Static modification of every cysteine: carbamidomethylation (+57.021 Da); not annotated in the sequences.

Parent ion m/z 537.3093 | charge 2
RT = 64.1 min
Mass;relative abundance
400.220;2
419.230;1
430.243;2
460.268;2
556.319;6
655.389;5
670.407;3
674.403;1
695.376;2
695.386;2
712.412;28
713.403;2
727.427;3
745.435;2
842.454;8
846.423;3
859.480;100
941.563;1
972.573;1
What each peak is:
y4+ 400.220
y5+ 556.319
y6+ 655.389
y7+ 712.412
y8+ 859.480
y8++ 430.243
y9+ 972.573
b4+ 419.230
b6+ 674.403
b9+ 941.563
y7-NH3+ 695.386
y8-NH3+ 842.454
internal FGVR 460.268
Proposed peptide: TIFGVRPLGN (99%)
Formula: C49H80N14O13; Precursor mass error: +1.0 ppm; Matched intensity: 91%; Measured neutral mass: 1072.604 Da; Stretches of unproven order: P7-G9

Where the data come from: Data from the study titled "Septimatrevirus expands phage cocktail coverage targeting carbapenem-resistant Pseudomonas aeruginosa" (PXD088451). Proteins extracted in SDT buffer at 95°C, FASP digestion with trypsin, peptides extracted with formic acid/acetonitrile into PEG-preloaded vials; nanoLC (RSLC, 2-column, 108 min) DDA on timsTOF HT. The digestion used trypsin. Acquired on timsTOF HT.